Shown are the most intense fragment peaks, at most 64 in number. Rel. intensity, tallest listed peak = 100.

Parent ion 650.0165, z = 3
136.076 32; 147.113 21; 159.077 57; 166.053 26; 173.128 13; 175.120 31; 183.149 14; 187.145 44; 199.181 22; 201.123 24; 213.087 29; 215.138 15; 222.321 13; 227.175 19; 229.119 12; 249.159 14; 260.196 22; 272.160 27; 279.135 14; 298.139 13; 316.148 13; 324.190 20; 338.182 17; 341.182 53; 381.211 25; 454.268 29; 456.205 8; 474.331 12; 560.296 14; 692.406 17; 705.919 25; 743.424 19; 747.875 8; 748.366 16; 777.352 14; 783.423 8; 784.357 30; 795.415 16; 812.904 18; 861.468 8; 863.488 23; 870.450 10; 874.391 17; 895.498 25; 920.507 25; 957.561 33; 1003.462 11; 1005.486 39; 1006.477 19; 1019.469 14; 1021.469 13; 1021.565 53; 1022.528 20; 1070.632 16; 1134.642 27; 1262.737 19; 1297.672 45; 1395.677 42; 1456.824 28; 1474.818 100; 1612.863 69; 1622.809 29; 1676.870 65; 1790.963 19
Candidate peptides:
1. SALSDPDKITLDM(ox)ATLIK (99%)
Chemical formula: C84H146N20O30S
Calculated mass: 1947.0234 Da
Explained intensity: 47%
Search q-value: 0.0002
Neutral mass: 1947.028 Da
Residues whose order the peaks leave open: S1-A2, P6-D7, L11-D12, M13-A14
Fragment assignments: 147.113: y1; 260.196: y2; 187.145: y3²⁺; 474.331: y4; 692.406: y6; 920.507: y8; 1021.565: y9; 1134.642: y10; 1262.737: y11; 1474.818: y13; 795.415: y14²⁺; 1676.870: y15; 895.498: y16²⁺; 159.077: b2; 272.160: b3; 743.424: y7-CH4SO; 957.561: y9-CH4SO; 1456.824: y13-H2O; 863.488: y16-CH4SO²⁺; 341.182: b4-H2O; 456.205: b5-H2O; 298.139: internal LSD-H2O; 316.148: internal LSD; 454.268: internal PDKI

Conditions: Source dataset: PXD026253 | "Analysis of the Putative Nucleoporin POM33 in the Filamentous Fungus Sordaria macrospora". Source species: Sordaria macrospora. Experimental condition: material: mycelium; medium: biomalt maize medium (BMM), liquid; time: 3 days growth; extract: anti-TagRFP-T pulldown, in-gel tryptic digest. The peptides result from digestion with trypsin. Spectra from Q Exactive HF. These are deconvoluted peaks, so an ion of higher charge, the precursor included, can appear at its 1+ m/z.